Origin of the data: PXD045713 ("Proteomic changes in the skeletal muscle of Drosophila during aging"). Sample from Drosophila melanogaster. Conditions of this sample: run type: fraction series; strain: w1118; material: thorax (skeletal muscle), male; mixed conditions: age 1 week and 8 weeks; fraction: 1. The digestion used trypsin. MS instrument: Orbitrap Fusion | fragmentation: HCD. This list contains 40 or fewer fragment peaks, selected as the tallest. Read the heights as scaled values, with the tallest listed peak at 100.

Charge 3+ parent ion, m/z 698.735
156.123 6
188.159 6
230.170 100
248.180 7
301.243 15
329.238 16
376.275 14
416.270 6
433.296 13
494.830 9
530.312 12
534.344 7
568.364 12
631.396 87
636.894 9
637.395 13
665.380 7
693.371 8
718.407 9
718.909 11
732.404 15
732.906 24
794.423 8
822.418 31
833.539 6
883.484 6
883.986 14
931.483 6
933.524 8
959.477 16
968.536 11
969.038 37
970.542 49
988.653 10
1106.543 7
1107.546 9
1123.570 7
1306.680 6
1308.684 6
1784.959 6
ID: [+229.1629]-VSNYEHFK[+229.1629]PTGK[+229.1629], 99%
Formula: C88[13C]12H155N20[15N]3O25
Theoretical neutral mass: 2093.1878 Da
Intensity explained: 71%
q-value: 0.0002
From protein: NADH dehydrogenase [ubiquinone] 1 beta subcomplex subunit 4 (ND-B15, Q6IDF5)
Protein positions: 56-67
Precursor neutral mass: 2093.183 Da
Residues the ladder does not order: none
Peak assignments: 230.170 = intact tag, 301.243 = a1, 329.238 = b1, 376.275 = y1, 416.270 = b2, 433.296 = y2, 494.830 = y5++, 530.312 = b3, 534.344 = y3, 568.364 = y6++, 631.396 = y4, 636.894 = y7++, 637.395 = y7++ isotope, 665.380 = a4, 693.371 = b4, 732.404 = b8++, 732.906 = b8++ isotope, 794.423 = a5, 822.418 = b5, 883.484 = y11++, 931.483 = a6, 959.477 = b6, 988.653 = y5, 1106.543 = b7, 1107.546 = b7 isotope